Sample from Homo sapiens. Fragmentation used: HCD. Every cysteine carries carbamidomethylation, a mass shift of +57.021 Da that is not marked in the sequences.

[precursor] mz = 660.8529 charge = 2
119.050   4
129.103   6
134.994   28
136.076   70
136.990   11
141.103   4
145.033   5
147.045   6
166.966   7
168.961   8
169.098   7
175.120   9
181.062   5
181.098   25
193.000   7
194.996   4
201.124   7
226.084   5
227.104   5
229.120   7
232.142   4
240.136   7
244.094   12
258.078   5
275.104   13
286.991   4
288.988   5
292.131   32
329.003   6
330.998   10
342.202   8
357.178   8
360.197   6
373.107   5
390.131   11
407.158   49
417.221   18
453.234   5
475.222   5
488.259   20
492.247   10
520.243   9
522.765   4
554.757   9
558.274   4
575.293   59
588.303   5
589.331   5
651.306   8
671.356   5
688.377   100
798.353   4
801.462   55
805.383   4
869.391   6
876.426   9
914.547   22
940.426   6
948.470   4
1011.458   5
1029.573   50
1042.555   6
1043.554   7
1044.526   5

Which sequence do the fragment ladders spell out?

With a charge of 2+, the precursor at m/z 660.8529 amounts to 1319.691 Da as a neutral molecule.

From a start of water plus a proton (19.018), the y ions read from the C-terminal end:
y1 175.120: +156.102 = R
y2 232.142: +57.022 = G
y3 360.197: +128.055 = Q
y4 417.221: +57.024 = G
y5 488.259: +71.038 = A
y6 575.293: +87.034 = S
y7 688.377: +113.084 = L/I
y8 801.462: +113.085 = L/I
y9 914.547: +113.085 = L/I
y10 1029.573: +115.026 = D
Interval from the last y ion to the full peptide (MH+): 291.13 = a gap that could be Q + Y

b series read N-terminus first; origin at a proton (1.007):
b2 292.131: +291.124 = a gap that could be Q + Y
b3 407.158: +115.027 = D
b4 520.243: +113.085 = L/I

Sequence with mass gaps: <291.124>DLLLSAGQGR. Mass does not tell L from I, so L stands for either.

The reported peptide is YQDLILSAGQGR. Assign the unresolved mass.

Gap 291.124 -> YQ (291.122)
The whole peptide comes to 1319.683 Da, against 1319.691 measured.

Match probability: 99%
Ions assigned: 175.120 (y1 +R), 232.142 (y2 +G), 360.197 (y3 +Q), 417.221 (y4 +G), 488.259 (y5 +A), 575.293 (y6 +S), 688.377 (y7 +L), 801.462 (y8 +I), 914.547 (y9 +L), 1029.573 (y10 +D), 292.131 (b2 +YQ), 407.158 (b3 +D), 520.243 (b4 +L), 671.356 (y7-NH3), 275.104 (b2-NH3), 390.131 (b3-NH3), 492.247 (a4), 201.124 (internal LS), 229.120 (internal DL), 244.094 (internal QD), 342.202 (internal DLI), 357.178 (internal QDL), 136.076 (immonium Y)